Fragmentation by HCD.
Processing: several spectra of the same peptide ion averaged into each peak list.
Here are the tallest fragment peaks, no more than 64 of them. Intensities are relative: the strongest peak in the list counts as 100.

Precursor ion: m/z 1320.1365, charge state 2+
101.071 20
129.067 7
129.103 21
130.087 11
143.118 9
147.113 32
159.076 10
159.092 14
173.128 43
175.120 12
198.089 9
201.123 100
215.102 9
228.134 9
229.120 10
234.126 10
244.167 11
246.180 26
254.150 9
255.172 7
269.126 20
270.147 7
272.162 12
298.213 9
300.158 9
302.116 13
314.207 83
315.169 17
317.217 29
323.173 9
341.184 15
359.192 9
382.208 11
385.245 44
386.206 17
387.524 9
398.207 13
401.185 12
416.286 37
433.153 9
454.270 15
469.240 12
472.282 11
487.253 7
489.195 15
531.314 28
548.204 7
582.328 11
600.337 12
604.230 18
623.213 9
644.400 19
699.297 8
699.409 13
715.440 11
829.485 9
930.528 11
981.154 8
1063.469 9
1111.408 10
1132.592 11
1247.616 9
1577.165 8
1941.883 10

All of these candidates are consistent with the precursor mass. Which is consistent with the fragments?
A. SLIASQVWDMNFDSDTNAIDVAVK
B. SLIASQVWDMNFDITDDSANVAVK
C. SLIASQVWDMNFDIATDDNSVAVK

Answer: A
Ion types: b and y; matched: 17 for A, 12 for B and 12 for C.

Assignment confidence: 0.99
Labelled peaks:
201.123	b2
314.207	b3
385.245	b4
173.128	a2
416.286	y4
147.113	y1
317.217	y3
531.314	y5
246.180	y2
129.103	y1-18
101.071	imm Q
644.400	y6
315.169	internal-SQV
386.206	internal-ASQV
454.270	b5-18
159.092	imm W
302.116	internal-WD
699.409	b7
272.162	internal-IAS
401.185	internal-VWD
600.337	b6
715.440	y7
472.282	b5
1132.592	y11
582.328	b6-18
130.087	y1-17
930.528	y9
229.120	internal-ID
159.076	internal-AS
254.150	internal-IAS-18
228.134	internal-QV
433.153	internal-WDM
829.485	y8
300.158	internal-AID
298.213	internal-LIA
1247.616	y12
215.102	internal-DV